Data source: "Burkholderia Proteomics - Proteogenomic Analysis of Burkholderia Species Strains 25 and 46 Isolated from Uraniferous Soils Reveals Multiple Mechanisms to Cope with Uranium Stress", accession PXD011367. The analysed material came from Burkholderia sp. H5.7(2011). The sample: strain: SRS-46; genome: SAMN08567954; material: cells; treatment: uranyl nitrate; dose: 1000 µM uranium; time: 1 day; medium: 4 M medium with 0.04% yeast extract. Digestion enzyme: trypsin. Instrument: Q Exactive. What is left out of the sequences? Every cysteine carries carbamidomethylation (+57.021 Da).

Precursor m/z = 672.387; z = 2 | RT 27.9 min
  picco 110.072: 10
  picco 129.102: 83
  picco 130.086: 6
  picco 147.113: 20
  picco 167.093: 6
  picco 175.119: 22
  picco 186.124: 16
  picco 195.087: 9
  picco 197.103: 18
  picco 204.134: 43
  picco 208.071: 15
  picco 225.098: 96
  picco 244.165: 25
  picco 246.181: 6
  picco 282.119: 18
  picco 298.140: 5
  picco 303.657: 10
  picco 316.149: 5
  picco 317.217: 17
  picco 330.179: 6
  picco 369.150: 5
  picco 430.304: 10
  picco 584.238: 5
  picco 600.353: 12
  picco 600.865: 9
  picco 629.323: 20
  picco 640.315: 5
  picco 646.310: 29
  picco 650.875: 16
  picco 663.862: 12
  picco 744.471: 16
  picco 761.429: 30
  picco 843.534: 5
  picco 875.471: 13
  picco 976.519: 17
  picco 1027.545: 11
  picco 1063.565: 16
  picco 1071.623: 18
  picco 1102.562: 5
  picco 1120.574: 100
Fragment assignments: 129.102 [y1-H2O] | 130.086 [y1-NH3] | 147.113 [y1] | 186.124 [y2-H2O] | 204.134 [y2] | 317.217 [y3] | 330.179 [b4] | 430.304 [y4] | 600.353 [y13++] | 663.862 [parent-NH3++] | 744.471 [y8] | 843.534 [y9] | 1027.545 [b12] | 1071.623 [y12]
Candidates:
- SGKGGNVAAATLIGK [0.99]
Mods: none
Molecular formula: C57H102N18O19
Bonds covered: 9 of 14
Protein: Large ribosomal subunit protein uL18 (rplR, A0A105YB57)
Location: 66-80
Neutral mass: 1342.759 Da
Further peaks fit a co-eluting peptide: SHGSTNPYNLVR, charge 2, m/z 672.84; its peaks: 175.119 [y1] | 225.098 [b2] | 282.119 [b3] | 369.150 [b4] | 761.429 [y6] | 875.471 [y7] | 976.519 [y8] | 1120.574 [y10]